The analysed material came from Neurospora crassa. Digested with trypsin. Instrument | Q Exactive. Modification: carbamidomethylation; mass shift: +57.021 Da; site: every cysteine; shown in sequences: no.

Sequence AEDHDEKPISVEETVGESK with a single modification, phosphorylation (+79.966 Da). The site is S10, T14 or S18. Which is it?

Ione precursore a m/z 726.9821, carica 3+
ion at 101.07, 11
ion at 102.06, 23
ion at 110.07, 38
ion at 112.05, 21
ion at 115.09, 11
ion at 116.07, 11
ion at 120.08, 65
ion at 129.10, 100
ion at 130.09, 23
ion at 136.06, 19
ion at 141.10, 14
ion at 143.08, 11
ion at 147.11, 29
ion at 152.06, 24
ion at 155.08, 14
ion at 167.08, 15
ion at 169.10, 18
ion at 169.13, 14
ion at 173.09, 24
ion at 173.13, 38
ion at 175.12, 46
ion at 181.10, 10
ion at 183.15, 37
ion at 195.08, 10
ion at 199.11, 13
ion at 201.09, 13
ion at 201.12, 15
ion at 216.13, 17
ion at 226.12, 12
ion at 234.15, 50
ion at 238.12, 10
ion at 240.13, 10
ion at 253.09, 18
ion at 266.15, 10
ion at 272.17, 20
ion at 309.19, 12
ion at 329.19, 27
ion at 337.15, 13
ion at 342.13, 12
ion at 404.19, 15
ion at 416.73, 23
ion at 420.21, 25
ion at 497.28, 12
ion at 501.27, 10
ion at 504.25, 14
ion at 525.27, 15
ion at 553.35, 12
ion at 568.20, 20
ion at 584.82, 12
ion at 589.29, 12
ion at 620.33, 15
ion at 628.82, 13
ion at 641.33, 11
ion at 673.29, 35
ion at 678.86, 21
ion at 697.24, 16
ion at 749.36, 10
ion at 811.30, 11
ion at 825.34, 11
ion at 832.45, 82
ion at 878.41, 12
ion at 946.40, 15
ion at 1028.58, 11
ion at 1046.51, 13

Localization to S10 is in line with y6+ at 620.33, y7+ at 749.36 and y8+ at 878.41; localization to T14 is not. Checked against y2+ at 234.15, y4+ at 420.21 and y6+ at 620.33: S10 fits, no fit for S18. Site assignment: S10 (AEDHDEKPIS(ph)VEETVGESK).

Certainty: probable, 90%
Assigned peaks: y1+ = 147.11, y2+ = 234.15, y4+ = 420.21, y6+ = 620.33, y7+ = 749.36, y8+ = 878.41, b2+ = 201.09, b5+ = 568.20, b6+ = 697.24, b7+ = 825.34, y1-H2O+ = 129.10, y1-NH3+ = 130.09, y2-H2O+ = 216.13, y5-H2O+ = 501.27, y10-H3PO4+ = 1046.51, y12-H3PO4++ = 628.82, a2+ = 173.09, imm(E) = 102.06, imm(H) = 110.07